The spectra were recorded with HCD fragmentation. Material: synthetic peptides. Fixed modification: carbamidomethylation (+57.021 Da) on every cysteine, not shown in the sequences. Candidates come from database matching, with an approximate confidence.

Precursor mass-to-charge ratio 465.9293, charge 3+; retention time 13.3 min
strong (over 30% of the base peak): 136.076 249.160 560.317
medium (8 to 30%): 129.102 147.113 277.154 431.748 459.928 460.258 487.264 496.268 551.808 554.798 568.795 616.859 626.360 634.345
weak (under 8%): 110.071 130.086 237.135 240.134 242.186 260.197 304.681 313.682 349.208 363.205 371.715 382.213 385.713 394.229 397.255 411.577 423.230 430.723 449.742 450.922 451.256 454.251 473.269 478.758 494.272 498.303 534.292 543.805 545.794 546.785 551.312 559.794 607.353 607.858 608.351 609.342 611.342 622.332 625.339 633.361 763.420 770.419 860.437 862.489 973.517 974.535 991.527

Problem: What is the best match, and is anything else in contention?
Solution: YIKEVHQTHIK, very strong, 99%

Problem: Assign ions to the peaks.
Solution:
560.317 → y9++
249.160 → a2
136.076 → imm(Y)
616.859 → y10++
460.258 → prec-NH3+++
459.928 → prec-H2O+++
568.795 → b9++
129.102 → y1-H2O
626.360 → y5
147.113 → y1
551.808 → y9-NH3++
431.748 → y7++
496.268 → y8++
487.264 → y8-H2O++
277.154 → b2
625.339 → b10++
551.312 → y9-H2O++
498.303 → y4
534.292 → b4
260.197 → y2
130.086 → y1-NH3
385.713 → b6++
608.351 → y5-H2O
763.420 → y6
382.213 → y6++
494.272 → KEVH internal
973.517 → y8-H2O
449.742 → b7++
559.794 → b9-H2O++
862.489 → y7
991.527 → y8
110.071 → imm(H)
411.577 → y10+++
242.186 → y2-H2O
607.858 → y10-H2O++
397.255 → y3
770.419 → b6
633.361 → b5
304.681 → y5-H2O++
423.230 → y7-NH3++
313.682 → y5++
237.135 → VH internal